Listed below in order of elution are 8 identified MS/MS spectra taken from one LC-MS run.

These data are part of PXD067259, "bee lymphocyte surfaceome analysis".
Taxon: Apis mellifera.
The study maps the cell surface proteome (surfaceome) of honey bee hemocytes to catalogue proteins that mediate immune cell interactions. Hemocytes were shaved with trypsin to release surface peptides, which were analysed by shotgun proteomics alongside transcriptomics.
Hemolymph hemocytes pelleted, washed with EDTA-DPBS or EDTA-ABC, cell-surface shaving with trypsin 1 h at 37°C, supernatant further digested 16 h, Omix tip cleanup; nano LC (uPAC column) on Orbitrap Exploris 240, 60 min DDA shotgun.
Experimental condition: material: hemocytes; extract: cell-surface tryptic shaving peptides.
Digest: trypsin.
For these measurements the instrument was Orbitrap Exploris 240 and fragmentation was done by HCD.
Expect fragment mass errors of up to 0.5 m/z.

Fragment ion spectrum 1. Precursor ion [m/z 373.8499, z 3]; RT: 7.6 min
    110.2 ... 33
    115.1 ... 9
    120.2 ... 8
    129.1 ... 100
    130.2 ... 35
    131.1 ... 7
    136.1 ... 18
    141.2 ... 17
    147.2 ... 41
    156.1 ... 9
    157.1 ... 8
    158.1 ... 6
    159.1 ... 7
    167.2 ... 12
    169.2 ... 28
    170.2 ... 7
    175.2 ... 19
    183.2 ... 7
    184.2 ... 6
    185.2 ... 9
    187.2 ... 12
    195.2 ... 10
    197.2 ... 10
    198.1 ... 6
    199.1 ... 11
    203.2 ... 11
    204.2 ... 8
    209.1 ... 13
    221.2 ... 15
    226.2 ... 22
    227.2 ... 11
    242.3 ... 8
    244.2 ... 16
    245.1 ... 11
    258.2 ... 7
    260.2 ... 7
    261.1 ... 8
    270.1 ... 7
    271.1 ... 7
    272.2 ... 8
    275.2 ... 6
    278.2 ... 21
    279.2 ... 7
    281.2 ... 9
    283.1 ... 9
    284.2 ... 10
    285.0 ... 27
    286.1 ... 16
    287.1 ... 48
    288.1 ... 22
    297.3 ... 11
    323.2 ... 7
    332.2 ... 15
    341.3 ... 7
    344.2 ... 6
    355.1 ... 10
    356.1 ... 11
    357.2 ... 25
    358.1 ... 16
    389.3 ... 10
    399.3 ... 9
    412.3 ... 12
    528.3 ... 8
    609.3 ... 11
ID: ADKPVSDEMK, probability 99%
Explained intensity: 32%
Matched peaks:
- y1-H2O, 129.1
- a3, 287.1
- y1, 147.2
- b7++, 357.2
- y2, 278.2
- b4, 412.3
- b2, 187.2
- y5, 609.3
- y3-H2O, 389.3
- y2-NH3, 261.1
- a2, 159.1
- y2-H2O, 260.2

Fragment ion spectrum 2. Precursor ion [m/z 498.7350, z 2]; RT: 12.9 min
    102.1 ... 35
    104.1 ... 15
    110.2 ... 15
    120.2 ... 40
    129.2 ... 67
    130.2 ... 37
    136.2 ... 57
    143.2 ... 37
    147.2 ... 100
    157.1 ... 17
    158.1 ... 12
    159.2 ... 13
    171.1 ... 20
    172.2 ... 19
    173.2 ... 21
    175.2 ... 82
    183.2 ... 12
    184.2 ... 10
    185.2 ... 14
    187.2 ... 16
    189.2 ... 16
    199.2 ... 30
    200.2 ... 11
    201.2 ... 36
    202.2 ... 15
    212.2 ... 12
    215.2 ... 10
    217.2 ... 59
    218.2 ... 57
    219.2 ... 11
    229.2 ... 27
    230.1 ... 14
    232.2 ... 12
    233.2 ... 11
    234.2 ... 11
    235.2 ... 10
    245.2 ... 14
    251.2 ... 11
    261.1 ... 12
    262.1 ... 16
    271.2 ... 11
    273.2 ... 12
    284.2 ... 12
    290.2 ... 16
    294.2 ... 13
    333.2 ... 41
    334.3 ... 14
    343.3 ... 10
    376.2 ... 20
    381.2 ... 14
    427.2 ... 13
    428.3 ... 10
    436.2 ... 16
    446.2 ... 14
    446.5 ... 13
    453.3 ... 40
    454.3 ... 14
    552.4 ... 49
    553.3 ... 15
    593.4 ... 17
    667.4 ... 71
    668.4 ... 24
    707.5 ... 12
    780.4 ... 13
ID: ESIDVYDR, probability 99%
Explained intensity: 38%
Matched peaks:
- y1, 175.2
- y5, 667.4
- b2, 217.2
- Imm-Y, 136.2
- y4, 552.4
- y3, 453.3
- a1, 102.1
- b2-H2O, 199.2
- y5 iso1, 668.4
- y1-H2O, 157.1
- a2, 189.2
- y2, 290.2
- y4 iso1, 553.3
- y3 iso1, 454.3
- y6, 780.4
- b4-H2O, 427.2
- y2-NH3, 273.2
- b6, 707.5

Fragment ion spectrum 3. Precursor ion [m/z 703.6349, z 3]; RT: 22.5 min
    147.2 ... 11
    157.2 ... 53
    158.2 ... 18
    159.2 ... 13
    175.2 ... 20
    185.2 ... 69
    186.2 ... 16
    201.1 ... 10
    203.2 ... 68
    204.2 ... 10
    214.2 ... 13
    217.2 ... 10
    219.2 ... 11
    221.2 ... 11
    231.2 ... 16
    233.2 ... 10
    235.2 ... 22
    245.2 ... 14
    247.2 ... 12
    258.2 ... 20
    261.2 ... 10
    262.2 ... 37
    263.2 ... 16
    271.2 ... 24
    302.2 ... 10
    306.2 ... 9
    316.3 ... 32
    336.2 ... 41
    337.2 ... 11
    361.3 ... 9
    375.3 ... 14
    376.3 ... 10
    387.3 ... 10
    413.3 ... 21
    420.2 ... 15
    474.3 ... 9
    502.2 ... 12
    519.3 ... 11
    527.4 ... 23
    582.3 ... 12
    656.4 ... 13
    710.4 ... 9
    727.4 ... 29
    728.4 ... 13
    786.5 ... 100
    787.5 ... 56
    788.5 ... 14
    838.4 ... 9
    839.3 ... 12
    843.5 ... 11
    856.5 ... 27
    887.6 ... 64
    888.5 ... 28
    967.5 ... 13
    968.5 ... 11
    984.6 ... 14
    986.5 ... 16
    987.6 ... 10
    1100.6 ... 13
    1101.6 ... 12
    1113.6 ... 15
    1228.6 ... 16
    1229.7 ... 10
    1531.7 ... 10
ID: LAMVYGDMDEQEAENHEK, probability 99%
Explained intensity: 32%
Matched peaks:
- b2, 185.2
- a2, 157.2
- b3, 316.3
- y6, 727.4
- y7, 856.5
- y4, 527.4
- y3, 413.3
- y2-H2O, 258.2
- y10, 1228.6
- y9, 1113.6
- y8, 984.6
- y6 iso1, 728.4
- y8-NH3, 967.5
- y5, 656.4
- y1, 147.2
- a4, 387.3
- y10 iso1, 1229.7
- y13, 1531.7
- y6-NH3, 710.4

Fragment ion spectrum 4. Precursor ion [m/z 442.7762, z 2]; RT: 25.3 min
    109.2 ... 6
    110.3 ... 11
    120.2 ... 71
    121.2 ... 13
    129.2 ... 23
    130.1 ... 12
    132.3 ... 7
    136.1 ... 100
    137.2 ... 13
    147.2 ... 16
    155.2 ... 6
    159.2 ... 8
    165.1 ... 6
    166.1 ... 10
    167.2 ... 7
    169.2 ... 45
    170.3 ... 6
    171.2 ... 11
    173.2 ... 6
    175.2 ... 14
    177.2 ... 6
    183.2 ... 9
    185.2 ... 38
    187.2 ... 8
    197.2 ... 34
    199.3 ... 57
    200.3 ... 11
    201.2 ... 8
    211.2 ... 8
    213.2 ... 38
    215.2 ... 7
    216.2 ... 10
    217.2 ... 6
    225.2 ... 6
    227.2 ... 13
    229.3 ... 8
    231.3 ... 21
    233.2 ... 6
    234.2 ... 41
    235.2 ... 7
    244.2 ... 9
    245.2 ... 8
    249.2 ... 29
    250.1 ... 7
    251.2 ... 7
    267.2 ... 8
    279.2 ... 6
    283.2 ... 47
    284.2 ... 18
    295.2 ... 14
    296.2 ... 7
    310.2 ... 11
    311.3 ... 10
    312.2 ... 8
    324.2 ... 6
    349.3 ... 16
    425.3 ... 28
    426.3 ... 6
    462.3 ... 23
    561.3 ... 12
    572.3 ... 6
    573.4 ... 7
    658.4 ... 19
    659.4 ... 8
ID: LLPVLDSK, probability 99%
Explained intensity: 22%
Matched peaks:
- a2, 199.3
- y2, 234.2
- y4, 462.3
- y1-H2O, 129.2
- y6, 658.4
- y1, 147.2
- y3, 349.3
- b2, 227.2
- y5, 561.3
- y6 iso1, 659.4
- b3, 324.2

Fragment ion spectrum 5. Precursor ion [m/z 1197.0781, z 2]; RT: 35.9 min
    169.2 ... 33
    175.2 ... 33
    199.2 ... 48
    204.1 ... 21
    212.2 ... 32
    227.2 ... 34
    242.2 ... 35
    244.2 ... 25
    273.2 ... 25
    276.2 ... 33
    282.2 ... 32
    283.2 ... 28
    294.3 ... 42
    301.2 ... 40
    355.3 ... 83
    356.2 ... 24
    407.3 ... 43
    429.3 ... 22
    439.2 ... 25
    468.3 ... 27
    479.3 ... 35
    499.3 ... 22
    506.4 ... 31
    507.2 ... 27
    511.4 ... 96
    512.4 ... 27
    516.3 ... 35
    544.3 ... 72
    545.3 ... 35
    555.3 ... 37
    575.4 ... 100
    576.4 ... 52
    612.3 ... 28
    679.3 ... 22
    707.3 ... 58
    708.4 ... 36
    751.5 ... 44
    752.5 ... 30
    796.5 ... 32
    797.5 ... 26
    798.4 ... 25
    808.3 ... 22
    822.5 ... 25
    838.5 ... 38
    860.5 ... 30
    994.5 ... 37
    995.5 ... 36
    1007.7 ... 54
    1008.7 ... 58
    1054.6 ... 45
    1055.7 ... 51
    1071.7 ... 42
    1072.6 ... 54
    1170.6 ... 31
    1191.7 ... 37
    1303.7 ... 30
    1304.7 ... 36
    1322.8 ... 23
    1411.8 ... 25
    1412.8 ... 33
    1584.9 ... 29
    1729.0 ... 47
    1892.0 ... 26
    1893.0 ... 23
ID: NEYHYTGELTIPNPSTPALM[Oxidation]K as its M+1 isotope, probability 99%
Explained intensity: 30%
Matched peaks:
- y5, 575.4
- b4, 544.3
- b5, 707.3
- y3 or b3, 407.3
- y2, 294.3
- y10, 1071.7
- b8, 994.5
- b11-NH3, 1304.7
- a4, 516.3
- b4 iso1, 545.3
- b2-NH3, 227.2
- y2-H2O, 276.2
- y8, 860.5
- b11-H2O, 1303.7
- y15, 1584.9
- b2, 244.2
- a5, 679.3
- b6, 808.3

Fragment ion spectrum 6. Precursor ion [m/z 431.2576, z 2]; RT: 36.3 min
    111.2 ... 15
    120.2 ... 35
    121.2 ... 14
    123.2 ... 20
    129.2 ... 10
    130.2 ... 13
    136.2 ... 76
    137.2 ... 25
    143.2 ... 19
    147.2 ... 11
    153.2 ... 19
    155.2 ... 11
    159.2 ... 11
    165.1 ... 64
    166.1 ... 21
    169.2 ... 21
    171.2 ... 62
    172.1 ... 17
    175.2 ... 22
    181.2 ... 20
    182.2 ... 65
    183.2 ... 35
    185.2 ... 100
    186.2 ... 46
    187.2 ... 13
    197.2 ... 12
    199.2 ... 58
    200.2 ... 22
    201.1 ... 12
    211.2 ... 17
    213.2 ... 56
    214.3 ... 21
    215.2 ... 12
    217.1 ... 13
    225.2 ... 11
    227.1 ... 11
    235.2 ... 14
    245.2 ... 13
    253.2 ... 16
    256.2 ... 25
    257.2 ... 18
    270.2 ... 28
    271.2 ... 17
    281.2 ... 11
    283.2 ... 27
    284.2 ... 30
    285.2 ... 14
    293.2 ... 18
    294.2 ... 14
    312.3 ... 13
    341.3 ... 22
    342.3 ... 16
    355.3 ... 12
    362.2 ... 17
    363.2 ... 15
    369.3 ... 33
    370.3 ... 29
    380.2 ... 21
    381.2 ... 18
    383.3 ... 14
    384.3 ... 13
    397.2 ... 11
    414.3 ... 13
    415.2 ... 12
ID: IVVGIPTY, probability 99%
Explained intensity: 26%
Matched peaks:
- a2, 185.2
- Imm-Y, 136.2
- y1, 182.2
- b2, 213.2
- b4, 369.3
- y2, 283.2
- y3, 380.2
- b3, 312.3

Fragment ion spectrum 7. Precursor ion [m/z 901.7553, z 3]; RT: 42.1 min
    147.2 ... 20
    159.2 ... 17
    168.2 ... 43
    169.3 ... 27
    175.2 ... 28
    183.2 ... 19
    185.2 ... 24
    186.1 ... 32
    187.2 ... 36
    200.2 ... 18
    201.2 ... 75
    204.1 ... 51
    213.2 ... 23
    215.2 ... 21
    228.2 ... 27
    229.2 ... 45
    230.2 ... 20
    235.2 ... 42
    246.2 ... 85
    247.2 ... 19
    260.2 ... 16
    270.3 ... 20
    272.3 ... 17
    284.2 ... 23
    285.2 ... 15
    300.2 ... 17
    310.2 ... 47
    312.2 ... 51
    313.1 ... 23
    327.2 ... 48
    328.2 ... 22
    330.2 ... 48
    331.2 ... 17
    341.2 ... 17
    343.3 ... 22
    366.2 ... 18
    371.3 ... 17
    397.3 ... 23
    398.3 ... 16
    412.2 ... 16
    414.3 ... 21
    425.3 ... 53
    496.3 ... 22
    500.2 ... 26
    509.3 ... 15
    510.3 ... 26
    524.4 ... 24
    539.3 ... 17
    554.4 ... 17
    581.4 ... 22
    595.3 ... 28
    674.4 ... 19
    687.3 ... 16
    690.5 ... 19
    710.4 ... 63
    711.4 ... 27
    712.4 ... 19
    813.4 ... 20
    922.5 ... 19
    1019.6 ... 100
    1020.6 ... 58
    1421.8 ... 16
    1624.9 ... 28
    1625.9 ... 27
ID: YSPNDSLFVNTSSASLPPDDVADYK as its M+1 isotope, probability 90%
Explained intensity: 29%
Matched peaks:
- y9, 1019.6
- y6, 710.4
- y9 iso1, 1020.6
- y3, 425.3
- b3-H2O, 330.2
- y2, 310.2
- y5, 595.3
- y6 iso1, 711.4
- y9++, 510.3
- y3++, 213.2
- y4, 496.3
- y1, 147.2
- y8, 922.5

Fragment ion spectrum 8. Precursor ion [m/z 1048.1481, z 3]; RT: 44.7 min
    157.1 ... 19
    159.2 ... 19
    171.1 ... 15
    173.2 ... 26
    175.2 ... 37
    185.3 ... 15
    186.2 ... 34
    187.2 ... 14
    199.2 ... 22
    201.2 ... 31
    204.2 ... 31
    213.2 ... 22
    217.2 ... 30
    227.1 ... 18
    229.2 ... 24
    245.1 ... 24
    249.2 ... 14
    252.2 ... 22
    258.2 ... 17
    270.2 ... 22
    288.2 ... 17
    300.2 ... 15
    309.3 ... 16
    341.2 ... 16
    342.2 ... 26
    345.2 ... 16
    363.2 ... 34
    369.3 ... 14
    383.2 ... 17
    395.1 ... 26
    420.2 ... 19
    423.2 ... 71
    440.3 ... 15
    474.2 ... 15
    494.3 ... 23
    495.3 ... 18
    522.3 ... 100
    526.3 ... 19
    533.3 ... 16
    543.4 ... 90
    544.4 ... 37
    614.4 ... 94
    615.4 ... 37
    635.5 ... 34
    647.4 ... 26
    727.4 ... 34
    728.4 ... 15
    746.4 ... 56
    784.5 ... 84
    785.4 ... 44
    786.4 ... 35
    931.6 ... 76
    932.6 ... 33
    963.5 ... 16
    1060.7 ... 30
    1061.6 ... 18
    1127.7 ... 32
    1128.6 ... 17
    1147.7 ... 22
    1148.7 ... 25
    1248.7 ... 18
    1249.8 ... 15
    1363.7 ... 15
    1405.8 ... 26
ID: AESITQRPEDFMDEEDTSEFGIAPTGIR as its M+1 isotope, probability 99%
Explained intensity: 50%
Matched peaks:
- y6, 614.4
- y5, 543.4
- y8, 784.5
- y9, 931.6
- y8 iso1, 785.4
- y5 iso1, 544.4
- y6 iso1, 615.4
- y1, 175.2
- y7, 727.4
- y9 iso1, 932.6
- b10, 1127.7
- b2, 201.2
- y10, 1060.7
- y3++ or a2, 173.2
- b12, 1405.8
- b3-H2O or y2-H2O, 270.2
- y11, 1147.7
- y1-H2O, 157.1
- y5-NH3, 526.3
- y10 iso1, 1061.6
- y12, 1248.7
- b3 or y2, 288.2
- b10 iso1, 1128.6
- b4-H2O, 383.2
- y3, 345.2
- y13, 1363.7
- y7 iso1, 728.4
- y12 iso1, 1249.8